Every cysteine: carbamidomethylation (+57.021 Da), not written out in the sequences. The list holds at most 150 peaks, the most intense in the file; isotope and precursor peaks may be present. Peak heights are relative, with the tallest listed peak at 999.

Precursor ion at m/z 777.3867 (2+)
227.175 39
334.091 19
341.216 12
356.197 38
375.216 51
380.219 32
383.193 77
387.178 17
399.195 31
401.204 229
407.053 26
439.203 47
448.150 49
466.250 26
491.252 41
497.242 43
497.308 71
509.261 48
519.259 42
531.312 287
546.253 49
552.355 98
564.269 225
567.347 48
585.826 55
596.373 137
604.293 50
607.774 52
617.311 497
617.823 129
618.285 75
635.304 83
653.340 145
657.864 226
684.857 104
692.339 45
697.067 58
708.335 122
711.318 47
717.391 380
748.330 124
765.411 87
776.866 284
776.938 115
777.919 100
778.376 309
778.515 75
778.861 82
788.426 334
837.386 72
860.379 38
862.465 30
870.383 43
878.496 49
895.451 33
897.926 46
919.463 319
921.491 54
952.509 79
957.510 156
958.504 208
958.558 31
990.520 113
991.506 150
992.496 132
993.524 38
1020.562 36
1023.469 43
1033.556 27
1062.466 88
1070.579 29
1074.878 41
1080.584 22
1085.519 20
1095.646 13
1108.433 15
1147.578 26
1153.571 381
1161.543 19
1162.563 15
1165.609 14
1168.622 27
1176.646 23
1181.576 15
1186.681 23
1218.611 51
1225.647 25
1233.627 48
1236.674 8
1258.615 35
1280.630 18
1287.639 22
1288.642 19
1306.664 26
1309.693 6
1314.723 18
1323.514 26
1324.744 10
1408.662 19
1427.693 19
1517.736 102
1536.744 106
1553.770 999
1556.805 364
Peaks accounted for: 375.22 y3; 383.19 b3-18; 401.20 b3; 531.31 y5; 546.25 b4-18; 564.27 b4; 618.29 b5-17; 635.30 b5; 717.39 y6; 748.33 b6-18; 788.43 y7; 837.39 b7; 919.46 y8; 990.52 y9; 1023.47 b8; 1062.47 b9-18; 1153.57 y10; 1161.54 b10-18; 1553.77 precursor
Candidate sequences:
1. EGK(+86.04)YAMAWGVVEK (90%)
Elemental formula: C71H108N16O21S; Monoisotopic mass: 1552.7596 Da; Error: -0.5 ppm; Matched intensity: 40%; Backbone bonds with an ion: 7 of 12; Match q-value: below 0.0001; Species: Mus musculus; Neutral mass: 1552.759 Da

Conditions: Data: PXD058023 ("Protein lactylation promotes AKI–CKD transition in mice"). The analysed material came from Mus musculus. Sample conditions: material: kidney. The enzyme used for digestion was trypsin. The instrument used was timsTOF Pro. Peaks come from MaxQuant's processed lists, in which most multiply charged fragments are given as 1+.